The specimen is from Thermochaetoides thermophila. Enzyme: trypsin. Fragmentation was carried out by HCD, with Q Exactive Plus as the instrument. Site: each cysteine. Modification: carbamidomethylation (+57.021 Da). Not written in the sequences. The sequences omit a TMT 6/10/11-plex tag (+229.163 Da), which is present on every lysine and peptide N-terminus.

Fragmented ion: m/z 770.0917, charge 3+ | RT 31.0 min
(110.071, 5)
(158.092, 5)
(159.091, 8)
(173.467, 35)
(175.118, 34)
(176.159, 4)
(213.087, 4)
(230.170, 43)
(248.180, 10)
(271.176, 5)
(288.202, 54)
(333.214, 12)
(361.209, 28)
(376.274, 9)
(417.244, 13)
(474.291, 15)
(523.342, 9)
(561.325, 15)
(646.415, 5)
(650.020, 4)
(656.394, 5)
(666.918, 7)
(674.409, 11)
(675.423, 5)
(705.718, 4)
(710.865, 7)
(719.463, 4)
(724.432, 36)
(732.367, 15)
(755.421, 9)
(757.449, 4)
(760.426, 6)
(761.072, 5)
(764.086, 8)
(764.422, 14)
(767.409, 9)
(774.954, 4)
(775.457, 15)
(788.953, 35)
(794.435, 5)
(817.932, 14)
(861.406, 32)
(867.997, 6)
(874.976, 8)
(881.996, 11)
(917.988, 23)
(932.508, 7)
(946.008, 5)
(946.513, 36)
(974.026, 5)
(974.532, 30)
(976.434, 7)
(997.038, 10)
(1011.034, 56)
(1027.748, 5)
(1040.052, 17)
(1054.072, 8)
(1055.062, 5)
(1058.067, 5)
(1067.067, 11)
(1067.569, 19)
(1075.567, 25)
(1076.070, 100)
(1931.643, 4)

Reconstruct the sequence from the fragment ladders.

Precursor neutral mass is 2307.253 Da (m/z 770.0917, charge state 3+).

y-ion ladder, read starting at the C-terminus, from H2O plus a proton (19.018):
y1 175.118: +156.100 = R
y2 288.202: +113.084 = L/I
y3 417.244: +129.042 = E
y5 732.367: +315.123 = perhaps E + W (order unknown)
y6 861.406: +129.039 = E
y7 976.434: +115.028 = D
MH+ - last y ion: 1331.83 = a gap of unknown composition

b series read N-terminus first; origin at a proton (1.007):
b1 361.209: +360.202 = M with the terminal +229.16
b2 474.291: +113.082 = L/I
b3 561.325: +87.034 = S
b4 674.409: +113.084 = L/I
b5 775.457: +101.048 = T

Joining the ladders at b 775.457 and y 976.434: 557.38 = a gap of unknown composition

These singly charged ions give only part of the sequence: MLSLT[557.38 Da]DE[315.123 Da]ELR. Leu and Ile weigh the same, so both are written L.

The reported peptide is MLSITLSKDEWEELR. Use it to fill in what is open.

- LSK[TMT6plex]: calculated 557.374, observed 557.38
- WE: calculated 315.122, observed 315.123
The peptide's calculated mass is 2307.255 Da.

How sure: 99%
Interpreted peaks: {"y1-NH3": 158.09, "W immonium": 159.09, "y1": 175.12, "tag ion": 230.17, "y2-NH3": 271.18, "y2": 288.20, "a1": 333.21, "b1": 361.21, "y3": 417.24, "b2": 474.29, "b3": 561.33, "a4": 646.42, "y14(3+)": 650.02, "b4-H2O": 656.39, "b8(2+)": 666.92, "b4": 674.41, "y9(2+)": 710.87, "b9(2+)": 724.43, "y5": 732.37, "b5-H2O": 757.45, "p-H2O(3+)": 764.09, "p-NH3(3+)": 764.42, "y10(2+)": 767.41, "b5": 775.46, "b10(2+)": 788.95, "y11(2+)": 817.93, "y6": 861.41, "b11(2+)": 882.00, "y13(2+)": 917.99, "b12(2+)": 946.51, "y14(2+)": 974.53, "y7": 976.43, "b13(2+)": 1011.03, "b14(2+)": 1067.57}